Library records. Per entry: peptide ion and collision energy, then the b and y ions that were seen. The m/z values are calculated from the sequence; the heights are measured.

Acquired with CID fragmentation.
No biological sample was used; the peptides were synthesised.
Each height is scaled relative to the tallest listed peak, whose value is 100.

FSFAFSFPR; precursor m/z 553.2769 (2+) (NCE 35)
653.341 → 100 <y5>
506.272 → 71 <y4>
871.446 → 61 <y7>
724.378 → 51 <y6>
436.227 → 39 <y7++>
453.213 → 36 <b4>
419.240 → 35 <y3>
600.282 → 20 <b5>
272.172 → 20 <y2>
235.108 → 16 <b2>
382.176 → 12 <b3>
687.314 → 11 <b6>
958.478 → 8 <y8>
834.382 → 7 <b7>
479.743 → 2 <y8++>
175.119 → 1 <y1>
931.435 → 1 <b8>
327.174 → 1 <y5++>

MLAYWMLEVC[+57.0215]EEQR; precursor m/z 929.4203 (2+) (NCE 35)
721.293 → 100 <y5>
949.404 → 74 <y7>
820.362 → 64 <y6>
1137.547 → 59 <b9>
1193.529 → 54 <y9>
1062.488 → 52 <y8>
1379.608 → 40 <y10>
1038.479 → 36 <b8>
909.436 → 32 <b7>
796.352 → 30 <b6>
561.263 → 23 <y4>
1297.578 → 19 <b10>
665.312 → 17 <b5>
771.839 → 11 <y11++>
1426.620 → 10 <b11>
432.220 → 10 <y3>
1683.722 → 9 <b13>
1555.663 → 8 <b12>
316.169 → 7 <b3>
303.178 → 7 <y2>
1542.672 → 7 <y11>
479.232 → 6 <b4>
1613.709 → 5 <y12>
863.900 → 4 <y13++>
690.308 → 4 <y10++>
807.358 → 4 <y12++>
597.268 → 1 <y9++>
475.206 → 1 <y7++>
1726.793 → 1 <y13>

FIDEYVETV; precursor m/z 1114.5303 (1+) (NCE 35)
997.451 → 100 <b8>
896.404 → 79 <b7>
767.361 → 64 <b6>
668.293 → 30 <b5>
739.351 → 14 <y6>
376.187 → 7 <b3>
505.229 → 7 <b4>
610.308 → 5 <y5>
854.378 → 2 <y7>
348.177 → 1 <y3>
447.245 → 1 <y4>
967.462 → 1 <y8>

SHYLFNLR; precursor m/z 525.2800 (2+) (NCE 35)
825.462 → 100 <y6>
225.098 → 44 <b2>
662.398 → 37 <y5>
388.162 → 29 <b3>
549.314 → 19 <y4>
481.764 → 12 <y7++>
501.246 → 9 <b4>
402.246 → 4 <y3>
648.314 → 3 <b5>
875.441 → 2 <b7>
762.357 → 1 <b6>
288.203 → 1 <y2>
175.119 → 1 <y1>
413.235 → 1 <y6++>
438.224 → 1 <b7++>
962.521 → 1 <y7>
275.161 → 1 <y4++>

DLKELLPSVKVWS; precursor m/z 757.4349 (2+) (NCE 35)
802.446 → 100 <y7>
712.424 → 75 <b6>
704.914 → 55 <b12++>
705.393 → 55 <y6>
699.921 → 32 <y12++>
915.530 → 24 <y8>
611.874 → 19 <b11++>
599.340 → 17 <b5>
643.379 → 16 <y11++>
995.577 → 16 <b9>
1222.741 → 16 <b11>
1157.656 → 12 <y10>
519.293 → 11 <y4>
1028.614 → 10 <y9>
1123.672 → 9 <b10>
486.256 → 9 <b4>
292.129 → 5 <y2>
498.292 → 3 <b9++>
618.361 → 3 <y5>
357.213 → 2 <b3>
809.477 → 2 <b7>
896.509 → 2 <b8>
391.198 → 1 <y3>
353.200 → 1 <y6++>
562.340 → 1 <b10++>
229.118 → 1 <b2>
579.332 → 1 <y10++>
1285.751 → 1 <y11>
1408.820 → 1 <b12>
458.269 → 1 <y8++>
405.242 → 1 <b7++>

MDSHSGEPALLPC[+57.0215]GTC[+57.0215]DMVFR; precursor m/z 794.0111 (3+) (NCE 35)
621.757 → 100 <y10++>
1138.520 → 40 <b11>
1242.506 → 35 <y10>
569.763 → 22 <b11++>
678.299 → 14 <y11++>
1025.436 → 13 <b10>
513.221 → 11 <b10++>
1029.923 → 9 <b19++>
980.389 → 5 <b18++>
777.340 → 5 <b15++>
912.352 → 4 <b9>
985.423 → 4 <y8>
744.262 → 4 <b7>
698.305 → 4 <b13++>
818.886 → 3 <y14++>
1103.457 → 3 <b20++>
827.354 → 3 <y6>
857.355 → 2 <b16++>
1145.454 → 2 <y9>
322.187 → 2 <y2>
552.296 → 2 <y4>
618.290 → 2 <b12++>
421.161 → 2 <b8++>
421.256 → 2 <y3>
1067.479 → 1 <y19++>
1355.590 → 1 <y11>
615.219 → 1 <b6>
928.402 → 1 <y7>
667.323 → 1 <y5>
770.359 → 1 <y13++>
734.841 → 1 <y12++>
573.230 → 1 <y9++>
726.816 → 1 <b14++>
914.869 → 1 <b17++>
841.315 → 1 <b8>
883.407 → 1 <y15++>
456.679 → 1 <b9++>
955.434 → 1 <y17++>
1023.963 → 1 <y18++>
558.198 → 1 <b5>
464.704 → 1 <y7++>
1124.993 → 1 <y20++>
308.113 → 1 <b6++>
471.166 → 1 <b4>
493.215 → 1 <y8++>
414.181 → 1 <y6++>
1395.603 → 1 <b13>
1468.675 → 1 <y12>
279.602 → 1 <b5++>
1235.573 → 1 <b12>
334.107 → 1 <b3>
334.165 → 1 <y5++>
236.086 → 1 <b4++>

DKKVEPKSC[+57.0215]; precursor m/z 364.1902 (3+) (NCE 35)
491.228 → 100 <y4>
349.198 → 55 <b6++>
424.221 → 37 <y7++>
246.118 → 28 <y4++>
456.761 → 27 <b8++>
179.048 → 27 <y1>
488.268 → 24 <y8++>
300.671 → 22 <b5++>
413.245 → 17 <b7++>
394.175 → 12 <y3>
266.081 → 10 <y2>
372.224 → 10 <b3>
471.293 → 10 <b4>
244.129 → 6 <b2>
236.150 → 6 <b4++>
600.335 → 6 <b5>
620.271 → 2 <y5>
719.339 → 2 <y6>
697.388 → 1 <b6>
847.434 → 1 <y7>

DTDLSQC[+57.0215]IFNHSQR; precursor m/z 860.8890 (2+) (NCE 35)
788.380 → 100 <y6>
695.338 → 95 <y11++>
803.376 → 93 <y13++>
1061.495 → 63 <y8>
641.311 → 61 <y5>
1276.585 → 47 <y10>
638.796 → 46 <y10++>
527.268 → 46 <y4>
901.464 → 38 <y7>
390.210 → 32 <y3>
752.852 → 27 <y12++>
1189.553 → 27 <y9>
1331.568 → 23 <b11>
332.109 → 13 <b3>
820.314 → 13 <b7>
933.398 → 11 <b8>
445.193 → 10 <b4>
532.225 → 10 <b5>
1080.467 → 10 <b9>
1546.659 → 9 <b13>
1418.600 → 8 <b12>
660.284 → 5 <b6>
303.178 → 5 <y2>
1389.669 → 3 <y11>
531.251 → 3 <y8++>
1194.510 → 3 <b10>
595.280 → 2 <y9++>
709.804 → 2 <b12++>
451.236 → 2 <y7++>
1504.696 → 1 <y12>